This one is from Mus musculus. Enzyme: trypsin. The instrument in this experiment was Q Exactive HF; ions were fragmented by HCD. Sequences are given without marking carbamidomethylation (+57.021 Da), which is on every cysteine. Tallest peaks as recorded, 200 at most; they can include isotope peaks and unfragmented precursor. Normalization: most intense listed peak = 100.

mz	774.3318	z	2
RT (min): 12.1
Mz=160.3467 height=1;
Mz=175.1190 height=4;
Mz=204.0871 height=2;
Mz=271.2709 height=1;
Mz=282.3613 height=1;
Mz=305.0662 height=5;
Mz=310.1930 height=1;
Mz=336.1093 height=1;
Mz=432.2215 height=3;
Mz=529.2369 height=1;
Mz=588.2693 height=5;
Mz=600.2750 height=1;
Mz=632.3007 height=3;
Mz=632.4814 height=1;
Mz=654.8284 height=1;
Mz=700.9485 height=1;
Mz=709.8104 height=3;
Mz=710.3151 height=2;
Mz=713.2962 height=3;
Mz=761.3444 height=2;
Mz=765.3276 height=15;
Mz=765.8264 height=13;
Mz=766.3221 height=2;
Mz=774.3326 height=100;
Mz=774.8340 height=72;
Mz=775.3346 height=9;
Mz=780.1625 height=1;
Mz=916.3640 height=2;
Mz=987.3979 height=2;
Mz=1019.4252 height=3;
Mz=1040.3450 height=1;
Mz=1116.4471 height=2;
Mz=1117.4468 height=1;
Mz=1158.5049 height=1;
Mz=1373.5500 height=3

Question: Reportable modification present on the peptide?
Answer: None.

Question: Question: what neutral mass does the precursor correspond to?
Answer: Mass (neutral) 1546.649 Da, computed as (m/z − 1.00728) × 2.

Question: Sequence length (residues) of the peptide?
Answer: The peptide has 12 residues.

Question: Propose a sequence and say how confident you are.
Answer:
1) ENEREEEAEQER - 0.99

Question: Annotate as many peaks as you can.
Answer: [(175.1190, "y1"), (432.2215, "y3"), (529.2369, "b4"), (588.2693, "y9++"), (632.3007, "y5"), (709.8104, "y11++"), (710.3151, "y11++ 13C"), (761.3444, "y6"), (765.3276, "parent-H2O++"), (765.8264, "parent-H2O++ 13C"), (766.3221, "parent-H2O++ 13C2"), (774.3326, "parent++"), (774.8340, "parent++ 13C"), (775.3346, "parent++ 13C2"), (916.3640, "b7"), (987.3979, "b8"), (1019.4252, "y8"), (1116.4471, "b9"), (1117.4468, "b9 13C"), (1158.5049, "y9-NH3"), (1373.5500, "b11")]